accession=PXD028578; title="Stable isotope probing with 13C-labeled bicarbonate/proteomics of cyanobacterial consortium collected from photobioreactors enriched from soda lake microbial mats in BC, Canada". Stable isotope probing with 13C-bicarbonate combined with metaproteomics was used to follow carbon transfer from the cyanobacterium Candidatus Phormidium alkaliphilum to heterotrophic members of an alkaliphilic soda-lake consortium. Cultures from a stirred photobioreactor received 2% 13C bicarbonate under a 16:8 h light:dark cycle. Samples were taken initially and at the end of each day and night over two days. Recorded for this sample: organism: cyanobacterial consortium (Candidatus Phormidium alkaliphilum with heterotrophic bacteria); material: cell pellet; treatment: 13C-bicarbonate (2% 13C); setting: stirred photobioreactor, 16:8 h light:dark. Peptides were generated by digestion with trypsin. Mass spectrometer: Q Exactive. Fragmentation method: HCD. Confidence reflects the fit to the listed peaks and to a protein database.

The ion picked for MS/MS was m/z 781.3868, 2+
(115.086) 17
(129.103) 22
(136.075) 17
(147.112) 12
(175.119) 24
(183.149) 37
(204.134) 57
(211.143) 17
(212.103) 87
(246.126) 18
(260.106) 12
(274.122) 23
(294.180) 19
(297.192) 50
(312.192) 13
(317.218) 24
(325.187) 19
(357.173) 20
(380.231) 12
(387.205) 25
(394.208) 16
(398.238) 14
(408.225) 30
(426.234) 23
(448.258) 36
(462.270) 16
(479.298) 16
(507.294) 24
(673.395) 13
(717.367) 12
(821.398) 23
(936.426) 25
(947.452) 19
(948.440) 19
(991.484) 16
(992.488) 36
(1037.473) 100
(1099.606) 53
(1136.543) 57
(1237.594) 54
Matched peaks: 147.11 (y1 +K); 204.13 (y2 +G); 317.22 (y3 +L); 448.26 (y4 +M); 821.40 (y7 +C[+57.0215]NV); 936.43 (y8 +D); 1037.47 (y9 +T); 1136.54 (y10 +V); 1237.59 (y11 +T); 212.10 (b3 +GGP); 325.19 (b4 +L); 426.23 (b5 +T); 129.10 (y1-H2O); 408.23 (b5-H2O); 507.29 (b6-H2O); 297.19 (a4); 398.24 (a5); 183.15 (internal-PL-CO); 211.14 (internal-PL); 294.18 (internal-PLT-H2O); 312.19 (internal-PLT)
Rank 1: GGPLTVTDC[+57.0215]NVMLGK, 0.99
Molecular formula: C65H112N18O22S2
Calculated mass: 1560.7640 Da
Precursor mass error: -3.2 ppm
Explained intensity: 66%
Bonds covered: 10 of 14
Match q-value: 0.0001
Precursor neutral mass: 1560.759 Da
Order not fixed by the main ion series: G1-P3, C9-V11